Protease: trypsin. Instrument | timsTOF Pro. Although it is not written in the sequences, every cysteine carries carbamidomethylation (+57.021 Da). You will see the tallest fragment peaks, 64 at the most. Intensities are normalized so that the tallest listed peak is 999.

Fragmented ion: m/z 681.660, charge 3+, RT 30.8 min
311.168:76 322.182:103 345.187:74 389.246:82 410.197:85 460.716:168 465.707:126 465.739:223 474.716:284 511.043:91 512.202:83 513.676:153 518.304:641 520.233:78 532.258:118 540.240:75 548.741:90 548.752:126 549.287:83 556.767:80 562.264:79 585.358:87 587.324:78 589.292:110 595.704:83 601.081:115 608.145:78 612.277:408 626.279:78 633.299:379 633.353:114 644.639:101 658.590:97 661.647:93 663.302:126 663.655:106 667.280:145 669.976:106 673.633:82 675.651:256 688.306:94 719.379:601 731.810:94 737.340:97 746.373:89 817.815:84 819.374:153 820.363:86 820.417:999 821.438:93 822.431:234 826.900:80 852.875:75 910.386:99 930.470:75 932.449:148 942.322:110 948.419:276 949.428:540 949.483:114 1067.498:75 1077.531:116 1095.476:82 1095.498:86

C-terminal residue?
Arginine, i.e. R.

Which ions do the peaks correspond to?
{"y2 +FR": 322.182, "y4 +PV": 518.304, "y6 +SN": 719.379, "y7 +T": 820.417, "b5": 532.258, "b6 +T": 633.299, "b7 +W": 819.374, "b7 2+": 410.197, "b8 +E": 948.419, "b8 2+": 474.716, "b9 +F": 1095.498, "b10 2+ +Q": 612.277, "y8-H2O": 930.470, "y8-H2O 2+": 465.739, "y9-H2O": 1077.531, "b8-H2O 2+": 465.707, "b15-NH3 2+": 852.875, "a9": 1067.498, "precursor-H2O 3+": 675.651, "int(NPV)": 311.168}

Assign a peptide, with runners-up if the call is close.
AVSHHTWEFQTSNPVFR, 99%

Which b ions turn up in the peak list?
b5, b6, b7, b8, b9 and b10.

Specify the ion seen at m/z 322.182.
m/z: 322.182 | Ion: y2 | Description: the last 2 residues (FR), charge 1+

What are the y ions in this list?
y2, y4, y6 and y7.